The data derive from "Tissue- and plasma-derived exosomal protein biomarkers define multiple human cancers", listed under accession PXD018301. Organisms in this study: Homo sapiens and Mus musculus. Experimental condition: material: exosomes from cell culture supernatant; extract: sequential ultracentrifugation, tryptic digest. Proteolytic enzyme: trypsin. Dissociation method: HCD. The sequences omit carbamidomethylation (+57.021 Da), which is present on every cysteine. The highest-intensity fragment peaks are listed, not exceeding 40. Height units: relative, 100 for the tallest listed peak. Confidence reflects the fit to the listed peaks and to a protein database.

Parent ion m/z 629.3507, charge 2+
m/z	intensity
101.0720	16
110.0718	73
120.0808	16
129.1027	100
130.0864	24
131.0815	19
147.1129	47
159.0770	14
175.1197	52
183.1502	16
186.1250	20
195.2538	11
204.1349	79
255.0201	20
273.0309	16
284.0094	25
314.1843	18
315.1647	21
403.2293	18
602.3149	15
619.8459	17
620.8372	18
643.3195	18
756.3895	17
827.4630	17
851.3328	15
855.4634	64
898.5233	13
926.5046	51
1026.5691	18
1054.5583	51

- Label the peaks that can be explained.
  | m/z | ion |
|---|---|
| 147.11 | y1 +K |
| 204.13 | y2 +G |
| 403.23 | y4 +AQ |
| 159.08 | b2 +SA |
| 643.32 | b6 |
| 756.39 | b7 +L |
| 855.46 | b8 +V |
| 926.50 | b9 +A |
| 1054.56 | b10 +Q |
| 129.10 | y1-H2O |
| 130.09 | y1-NH3 |
| 186.13 | y2-H2O |
| 314.18 | y3-H2O |
| 315.16 | y3-NH3 |
| 131.08 | a2 |
| 1026.57 | a10 |
| 620.84 | p-NH3^2 |
| 101.07 | immonium Q |

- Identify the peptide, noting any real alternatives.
  SAAQRELVAQGK, 0.99

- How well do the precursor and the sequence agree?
  Against the calculated m/z of 629.3491, the error is +2.5 ppm.

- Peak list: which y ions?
  y1, y2 and y4.